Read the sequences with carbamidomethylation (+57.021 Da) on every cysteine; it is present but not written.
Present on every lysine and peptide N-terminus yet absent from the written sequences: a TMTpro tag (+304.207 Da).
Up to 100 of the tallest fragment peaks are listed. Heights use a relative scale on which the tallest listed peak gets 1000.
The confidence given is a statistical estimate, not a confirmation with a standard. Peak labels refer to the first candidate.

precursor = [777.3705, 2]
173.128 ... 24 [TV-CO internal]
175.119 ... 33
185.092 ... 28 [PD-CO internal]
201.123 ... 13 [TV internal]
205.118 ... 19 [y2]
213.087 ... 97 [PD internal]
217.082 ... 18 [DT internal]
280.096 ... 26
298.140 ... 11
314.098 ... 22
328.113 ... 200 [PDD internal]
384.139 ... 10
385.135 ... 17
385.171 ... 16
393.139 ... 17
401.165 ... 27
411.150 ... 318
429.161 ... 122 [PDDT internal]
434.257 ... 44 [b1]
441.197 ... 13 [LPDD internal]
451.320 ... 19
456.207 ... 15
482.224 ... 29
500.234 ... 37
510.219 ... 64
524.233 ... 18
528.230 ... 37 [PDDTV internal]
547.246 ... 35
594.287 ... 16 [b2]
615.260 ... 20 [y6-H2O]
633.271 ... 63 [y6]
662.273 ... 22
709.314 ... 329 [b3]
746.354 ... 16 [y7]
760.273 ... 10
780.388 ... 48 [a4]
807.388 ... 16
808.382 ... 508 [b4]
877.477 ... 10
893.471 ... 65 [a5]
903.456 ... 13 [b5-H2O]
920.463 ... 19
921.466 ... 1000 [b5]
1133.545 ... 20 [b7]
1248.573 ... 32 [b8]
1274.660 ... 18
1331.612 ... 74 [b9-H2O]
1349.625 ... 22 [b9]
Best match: ECDVLPDDTVS (0.99)
Modified residues: only the fixed ones
Calculated mass: 1552.7251 Da
Matched intensity: 78%
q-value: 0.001
Source protein: Cytosolic 10-formyltetrahydrofolate dehydrogenase (Aldh1l1, Q8R0Y6)
Protein positions: 151-161
Organism: Mus musculus
Neutral mass: 1552.726 Da
Specificity: one end was not made by the enzyme
Order not fixed by the main ion series: P6-D7, V10-S11

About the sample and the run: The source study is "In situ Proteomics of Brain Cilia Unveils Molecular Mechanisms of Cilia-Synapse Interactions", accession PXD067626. Sample source (organism): Mus musculus. The sample: extract: streptavidin-enriched biotinylated proteins; fraction: fraction 1. Proteins were proteolysed with trypsin. Precursors were fragmented using HCD.